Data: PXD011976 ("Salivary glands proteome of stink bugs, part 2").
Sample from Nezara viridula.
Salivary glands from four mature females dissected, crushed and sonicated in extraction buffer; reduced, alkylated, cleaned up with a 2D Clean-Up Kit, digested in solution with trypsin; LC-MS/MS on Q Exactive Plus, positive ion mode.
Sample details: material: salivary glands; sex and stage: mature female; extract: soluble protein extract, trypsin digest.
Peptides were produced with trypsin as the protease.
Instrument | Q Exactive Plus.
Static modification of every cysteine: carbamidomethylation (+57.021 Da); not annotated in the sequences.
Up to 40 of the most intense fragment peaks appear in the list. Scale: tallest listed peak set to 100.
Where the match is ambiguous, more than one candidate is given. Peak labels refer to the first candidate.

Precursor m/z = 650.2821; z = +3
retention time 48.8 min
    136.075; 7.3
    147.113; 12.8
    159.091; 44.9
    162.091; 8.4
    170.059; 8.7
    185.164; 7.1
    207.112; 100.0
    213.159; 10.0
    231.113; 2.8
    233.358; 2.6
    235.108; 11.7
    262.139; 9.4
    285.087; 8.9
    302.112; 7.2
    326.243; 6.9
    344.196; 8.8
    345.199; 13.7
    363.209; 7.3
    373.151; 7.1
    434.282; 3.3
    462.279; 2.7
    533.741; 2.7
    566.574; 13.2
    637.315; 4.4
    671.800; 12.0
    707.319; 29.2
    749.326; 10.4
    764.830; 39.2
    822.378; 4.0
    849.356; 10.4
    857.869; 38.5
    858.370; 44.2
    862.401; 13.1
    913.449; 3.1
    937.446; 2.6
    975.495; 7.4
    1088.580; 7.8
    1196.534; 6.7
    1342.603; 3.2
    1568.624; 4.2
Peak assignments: y1 +K 147.113; y2 +D 262.139; y7 937.446; y8++ +E 533.741; y10 +FE 1342.603; y10++ 671.800; y11++ +A 707.319; y12++ +D 764.830; y13++ +W 857.869; b2 +SF 235.108; y13-NH3++ 849.356; a2 207.112; int. WD 302.112; int. WDA 373.151; immonium W 159.091; y13++ M+1 858.370
Putative peptide: SFWDAFEEERENFDK (99%)
PTMs: none
Formula: C88H117N21O30
Intensity explained: 68%
Bonds covered: 8 of 14
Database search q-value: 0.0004
Species: Nezara viridula
Neutral mass: 1947.824 Da
Residues whose order the peaks leave open: S1-F2, F6-E7, E9-F13